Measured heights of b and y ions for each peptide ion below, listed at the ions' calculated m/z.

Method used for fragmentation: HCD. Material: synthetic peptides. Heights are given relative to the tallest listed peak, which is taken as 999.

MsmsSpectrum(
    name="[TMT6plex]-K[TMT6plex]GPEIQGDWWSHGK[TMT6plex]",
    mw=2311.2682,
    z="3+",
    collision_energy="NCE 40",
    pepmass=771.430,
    mz_values=[285.682, 294.218, 322.728, 329.198, 371.255, 376.276, 433.297, 435.776, 492.318, 556.347, 570.356, 584.858, 587.428, 642.372, 644.450, 657.388, 735.411, 843.467, 870.545, 983.629, 1029.547, 1111.688, 1144.574, 1201.595, 1283.736, 1329.654],
    intensity_values=[240, 20, 40, 100, 20, 529, 999, 539, 120, 150, 460, 90, 210, 959, 80, 539, 160, 150, 200, 80, 110, 60, 30, 70, 270, 170],
    annotation=["y3(2+)", "b1(2+)", "b2(2+)", "y4(2+)", "b3(2+)", "y1", "y2", "b4(2+)", "b5(2+)", "b6(2+)", "y3", "b7(2+)", "b1", "b8(2+)", "b2", "y4", "b9(2+)", "y5", "b4", "b5", "y6", "b6", "y7", "y8", "b8", "y9"]
)

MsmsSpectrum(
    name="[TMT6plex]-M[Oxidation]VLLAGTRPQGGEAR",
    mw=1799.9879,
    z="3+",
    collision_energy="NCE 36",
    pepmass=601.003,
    mz_values=[175.119, 246.156, 357.680, 377.206, 432.220, 435.731, 476.274, 486.254, 489.242, 514.765, 544.328, 550.284, 589.358, 606.826, 617.300, 663.368, 702.442, 712.902, 713.906, 714.353, 773.479, 778.427, 813.945, 830.501],
    intensity_values=[280, 999, 120, 70, 10, 40, 70, 10, 80, 30, 60, 60, 80, 70, 30, 140, 70, 210, 60, 500, 40, 260, 50, 20],
    annotation=["y1", "y2", "y7(2+)", "b1", "y4", "y8(2+)", "b2", "y9(2+)", "y5", "y10(2+)", "b8(2+)", "y11(2+)", "b3", "y12(2+)", "y6", "y13(2+)", "b4", "y14(2+)", "b12(2+)", "y7", "b5", "b13(2+)", "b14(2+)", "b6"]
)

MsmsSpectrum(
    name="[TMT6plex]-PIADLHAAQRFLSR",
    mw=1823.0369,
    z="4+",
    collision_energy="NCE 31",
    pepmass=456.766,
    mz_values=[175.119, 262.151, 362.537, 375.235, 400.232, 403.735, 434.921, 438.574, 438.761, 439.254, 440.307, 462.253, 474.279, 474.772, 509.798, 511.344, 522.303, 543.302, 599.844, 626.371, 657.357, 692.876, 739.455, 749.418],
    intensity_values=[50, 30, 569, 30, 380, 20, 10, 20, 60, 230, 110, 10, 20, 999, 10, 70, 50, 430, 70, 849, 60, 70, 230, 40],
    annotation=["y1", "y2", "y9(3+)", "y3", "y10(3+)", "y6(2+)", "b10(3+)", "y11(3+)", "b6(2+)", "y7(2+)", "b2", "y12(3+)", "b7(2+)", "y8(2+)", "b8(2+)", "b3", "y4", "y9(2+)", "y10(2+)", "b4", "y11(2+)", "y12(2+)", "b5", "y13(2+)"]
)

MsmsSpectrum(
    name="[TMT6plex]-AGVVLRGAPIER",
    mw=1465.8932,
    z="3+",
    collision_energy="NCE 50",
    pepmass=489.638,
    mz_values=[175.119, 257.653, 301.207, 304.162, 358.229, 413.279, 417.246, 441.790, 457.297, 477.308, 514.298, 525.835, 556.366, 582.377, 585.336, 642.357, 669.450],
    intensity_values=[989, 20, 210, 100, 839, 160, 70, 180, 999, 120, 190, 30, 430, 20, 60, 260, 90],
    annotation=["y1", "y4(2+)", "b1", "y2", "b2", "b6(2+)", "y3", "b7(2+)", "b3", "b8(2+)", "y4", "b9(2+)", "b4", "b10(2+)", "y5", "y6", "b5"]
)

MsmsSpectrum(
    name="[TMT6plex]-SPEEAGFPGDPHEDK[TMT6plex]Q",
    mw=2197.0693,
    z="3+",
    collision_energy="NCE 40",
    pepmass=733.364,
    mz_values=[147.076, 317.202, 414.255, 443.235, 491.761, 504.334, 543.298, 619.361, 626.312, 672.340, 743.377, 748.404, 800.399, 828.397, 885.463, 947.467, 982.516, 1101.541, 1154.564, 1216.568, 1251.617],
    intensity_values=[10, 629, 10, 899, 310, 799, 330, 579, 60, 659, 360, 999, 879, 20, 200, 260, 260, 20, 20, 140, 30],
    annotation=["y1", "b1", "b2", "y5(2+)", "y6(2+)", "y2", "b3", "y3", "y9(2+)", "b4", "b5", "y4", "b6", "y13(2+)", "y5", "b7", "y6", "b9", "y8", "b10", "y9"]
)

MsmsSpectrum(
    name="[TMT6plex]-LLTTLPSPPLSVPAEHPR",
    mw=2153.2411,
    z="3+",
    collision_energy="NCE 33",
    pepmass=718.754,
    mz_values=[272.172, 343.254, 353.685, 409.231, 456.338, 538.273, 551.804, 557.386, 600.330, 609.310, 658.434, 692.373, 706.363, 771.518, 805.432, 868.570, 892.464, 955.603, 1005.548, 1102.600, 1199.653, 1286.685, 1383.738],
    intensity_values=[40, 30, 100, 60, 40, 10, 70, 40, 999, 20, 230, 20, 509, 440, 50, 20, 110, 310, 40, 190, 60, 20, 20],
    annotation=["y2", "b1", "y6(2+)", "y3", "b2", "y4", "y10(2+)", "b3", "y11(2+)", "y5", "b4", "y13(2+)", "y6", "b5", "y7", "b6", "y8", "b7", "y9", "y10", "y11", "y12", "y13"]
)

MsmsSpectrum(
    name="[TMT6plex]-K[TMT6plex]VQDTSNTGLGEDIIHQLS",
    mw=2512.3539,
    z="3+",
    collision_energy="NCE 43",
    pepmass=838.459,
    mz_values=[106.050, 110.071, 294.218, 343.752, 347.193, 407.781, 465.295, 484.251, 515.818, 559.335, 587.428, 616.356, 666.880, 686.497, 695.391, 751.933, 780.443, 814.555, 844.965, 902.478, 929.582, 1030.630, 1117.662, 1231.705, 1389.774],
    intensity_values=[50, 999, 60, 50, 20, 100, 619, 80, 140, 140, 180, 380, 210, 70, 829, 240, 170, 50, 80, 430, 160, 50, 30, 80, 30],
    annotation=["y1", "immonium H", "b1(2+)", "b2(2+)", "y3", "b3(2+)", "b4(2+)", "y4", "b5(2+)", "b6(2+)", "b1", "b7(2+)", "b8(2+)", "b2", "b9(2+)", "b10(2+)", "b11(2+)", "b3", "b12(2+)", "b13(2+)", "b4", "b5", "b6", "b7", "b9"]
)

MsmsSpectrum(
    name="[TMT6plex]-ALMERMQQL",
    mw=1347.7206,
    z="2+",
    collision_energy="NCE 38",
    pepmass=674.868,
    mz_values=[132.102, 260.160, 301.207, 414.291, 415.741, 481.262, 545.332, 609.320, 674.374, 675.361, 804.403, 935.444, 961.516, 1048.528],
    intensity_values=[20, 20, 120, 100, 70, 10, 100, 50, 140, 999, 20, 60, 20, 70],
    annotation=["y1", "y2", "b1", "b2", "b5(2+)", "b6(2+)", "b3", "b8(2+)", "b4", "y5", "y6", "y7", "b6", "y8"]
)

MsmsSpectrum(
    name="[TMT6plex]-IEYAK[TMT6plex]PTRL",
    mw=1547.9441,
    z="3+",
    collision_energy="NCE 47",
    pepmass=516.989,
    mz_values=[132.102, 288.203, 343.254, 422.284, 472.297, 486.303, 532.331, 539.335, 603.856, 635.360, 706.397, 914.598, 1077.662, 1206.704],
    intensity_values=[30, 120, 589, 40, 999, 350, 589, 110, 210, 559, 410, 40, 70, 70],
    annotation=["y1", "y2", "b1", "y5(2+)", "b2", "y4", "b5(2+)", "y7(2+)", "y8(2+)", "b3", "b4", "y6", "y7", "y8"]
)

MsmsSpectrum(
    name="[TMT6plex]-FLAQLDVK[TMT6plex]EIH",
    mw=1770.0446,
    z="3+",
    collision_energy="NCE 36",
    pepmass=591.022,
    mz_values=[156.077, 269.161, 377.239, 378.234, 398.203, 427.768, 485.282, 490.323, 541.824, 561.360, 641.372, 687.431, 689.418, 697.914, 751.953, 755.461, 802.502, 808.495, 854.530, 917.529, 969.557, 1016.598, 1082.641],
    intensity_values=[999, 177, 125, 62, 52, 104, 21, 239, 10, 343, 21, 260, 427, 10, 968, 83, 52, 239, 42, 250, 62, 21, 31],
    annotation=["y1", "y2", "b1", "y4(2+)", "y3", "y5(2+)", "y6(2+)", "b2", "y7(2+)", "b3", "y9(2+)", "b8(2+)", "b4", "y10(2+)", "b9(2+)", "y4", "b5", "b10(2+)", "y5", "b6", "y6", "b7", "y7"]
)

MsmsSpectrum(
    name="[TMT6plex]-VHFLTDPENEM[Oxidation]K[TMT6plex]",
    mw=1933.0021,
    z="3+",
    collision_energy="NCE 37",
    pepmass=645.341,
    mz_values=[233.652, 262.159, 307.187, 326.681, 329.239, 363.729, 376.276, 383.702, 414.252, 466.298, 471.766, 496.750, 520.292, 523.311, 584.814, 613.366, 641.835, 652.354, 726.450, 766.397, 827.498, 895.439, 942.525, 992.492, 1168.620],
    intensity_values=[140, 20, 440, 10, 240, 170, 420, 20, 60, 999, 629, 200, 50, 250, 60, 529, 20, 150, 210, 210, 90, 60, 529, 80, 20],
    annotation=["b2(2+)", "y2(2+)", "b3(2+)", "y3(2+)", "b1", "b4(2+)", "y1", "y4(2+)", "b5(2+)", "b2", "b6(2+)", "y6(2+)", "b7(2+)", "y2", "b8(2+)", "b3", "b9(2+)", "y3", "b4", "y4", "b5", "y5", "b6", "y6", "b8"]
)

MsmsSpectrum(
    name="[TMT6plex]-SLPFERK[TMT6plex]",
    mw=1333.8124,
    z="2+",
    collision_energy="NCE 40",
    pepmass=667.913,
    mz_values=[317.202, 376.276, 430.286, 453.274, 532.377, 674.407, 803.450, 905.541, 959.551, 1018.625],
    intensity_values=[619, 999, 430, 110, 140, 90, 190, 410, 130, 70],
    annotation=["b1", "y1", "b2", "y5(2+)", "y2", "b4", "b5", "y5", "b6", "y6"]
)